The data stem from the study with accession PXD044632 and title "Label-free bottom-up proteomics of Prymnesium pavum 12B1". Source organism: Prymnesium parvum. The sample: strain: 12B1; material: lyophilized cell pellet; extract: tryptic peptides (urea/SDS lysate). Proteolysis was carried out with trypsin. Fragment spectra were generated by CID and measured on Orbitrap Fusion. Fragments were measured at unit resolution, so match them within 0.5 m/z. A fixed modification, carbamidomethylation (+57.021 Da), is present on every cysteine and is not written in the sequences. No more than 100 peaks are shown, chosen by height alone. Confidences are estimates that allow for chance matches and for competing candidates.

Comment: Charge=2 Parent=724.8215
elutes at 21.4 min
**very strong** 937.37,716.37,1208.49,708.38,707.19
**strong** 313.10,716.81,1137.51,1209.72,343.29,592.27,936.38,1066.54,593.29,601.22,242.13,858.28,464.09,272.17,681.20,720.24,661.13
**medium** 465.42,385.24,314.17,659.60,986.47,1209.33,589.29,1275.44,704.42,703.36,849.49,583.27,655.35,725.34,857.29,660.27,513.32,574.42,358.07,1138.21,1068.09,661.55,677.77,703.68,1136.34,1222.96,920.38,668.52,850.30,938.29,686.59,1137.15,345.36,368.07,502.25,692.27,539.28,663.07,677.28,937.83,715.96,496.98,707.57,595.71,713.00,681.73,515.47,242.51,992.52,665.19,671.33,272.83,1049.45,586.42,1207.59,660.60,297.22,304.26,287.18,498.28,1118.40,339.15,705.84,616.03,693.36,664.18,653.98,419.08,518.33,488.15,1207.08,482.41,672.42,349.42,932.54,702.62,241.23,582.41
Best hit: LQAAESEQQCER
Confidence in the match: firm
Next best: none close
Elemental formula: C56H93N19O24S
Monoisotopic mass: 1447.6362 Da
Mass error: -5.3 ppm
Intensity explained: 17%
Backbone bonds with an ion: 7 of 11
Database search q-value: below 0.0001
Protein match: peptidylprolyl isomerase (AB1Y20_003239, A0AB34JB02)
Residues: 59-70
Species: Prymnesium parvum
Stretches of unproven order: L1-Q2, A4-E5, S6-E7, E11-R12
Peak labels: 313.10 = b3, 592.27 = y4, 936.38 = y7, 242.13 = b2, 464.09 = y3, 720.24 = y5, 583.27 = b6-NH3, 857.29 = b8, 513.32 = b5, 1136.34 = y9, 1137.15 = y9 iso1, 715.96 = precursor-H2O²⁺, 1207.59 = y10, 304.26 = y2, 1118.40 = y9-H2O